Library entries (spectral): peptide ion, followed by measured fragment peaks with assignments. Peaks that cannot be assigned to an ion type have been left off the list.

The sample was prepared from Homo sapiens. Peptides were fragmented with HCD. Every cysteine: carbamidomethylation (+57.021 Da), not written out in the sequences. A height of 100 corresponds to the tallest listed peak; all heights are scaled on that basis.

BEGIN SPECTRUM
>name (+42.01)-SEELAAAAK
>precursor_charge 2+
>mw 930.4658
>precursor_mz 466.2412
Mass,abundance (%),Ion
431.263,100,y5
544.347,78,y6
241.083,70,b2-H2O
360.225,55,y4
673.390,45,y7
259.093,44,b2
289.188,43,y3
388.136,43,b3
130.050,37,b1
218.151,28,y2
147.113,20,y1
129.103,16,y1-H2O
501.219,12,b4
370.126,11,b3-H2O
130.087,10,y1-NH3
572.258,9,b5
784.423,8,y8-H2O
655.380,6,y7-H2O
285.156,6,internal AAAA
643.298,5,b6
214.119,5,internal AAA
200.140,4,y2-H2O
457.239,4,parent-H2O++
185.130,4,internal LA
256.167,2,internal LAA
473.224,2,a4
327.205,2,internal LAAA
END SPECTRUM
How sure: very high

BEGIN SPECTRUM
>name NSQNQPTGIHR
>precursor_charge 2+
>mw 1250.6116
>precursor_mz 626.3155
Mass,abundance (%),Ion
680.387,100,y6
922.489,31,y8
312.179,19,y2
617.805,15,parent-NH3++
808.445,15,y7
175.120,15,y1
572.245,11,b5
482.285,11,y4
330.142,10,b3
517.267,10,y9-NH3++
444.183,9,b4
555.218,7,b5-NH3
243.110,7,internal QN
583.334,7,y5
202.083,7,b2
312.131,6,b3-H2O
791.420,6,y7-NH3
905.466,5,y8-NH3
569.294,5,y10++
516.773,5,y9-H2O++
1050.550,5,y9
617.309,5,parent-H2O++
313.115,4,b3-NH3
662.375,4,y6-H2O
174.088,4,a2
216.099,4,internal SQ
427.158,4,b4-NH3
663.365,4,y6-NH3
1033.526,3,y9-NH3
525.779,3,y9++
425.264,3,y3
426.176,3,b4-H2O
1077.519,2,b10
396.213,2,y7-NH3++
371.170,2,internal QNQ
554.234,2,b5-H2O
790.432,2,y7-H2O
458.201,2,internal SQNQ
END SPECTRUM
How sure: very high

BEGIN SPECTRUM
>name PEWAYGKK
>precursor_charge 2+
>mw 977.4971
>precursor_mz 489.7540
Mass,abundance (%),Ion
199.107,100,a2
752.406,87,y6
227.102,74,b2
129.102,55,y1-H2O
566.328,35,y5
186.123,34,internal GK
495.291,32,y4
881.448,30,y7
147.112,22,y1
332.228,21,y3
349.186,20,internal YGK
130.086,19,y1-NH3
159.091,18,imm. W
413.180,15,b3
258.123,12,internal WA
136.075,10,imm. Y
484.218,10,b4
421.183,9,internal WAY
863.435,8,y7-H2O
387.165,8,internal EWA
275.207,7,y2
478.206,6,internal WAYG
369.154,5,internal EWA-H2O
230.128,5,internal WA-CO
647.281,4,b5
257.196,3,y2-H2O
420.223,3,internal AYGK
456.222,3,a4
432.226,3,y7-H2O++
619.290,2,a5
477.282,2,y4-H2O
314.218,2,y3-H2O
END SPECTRUM
How sure: very high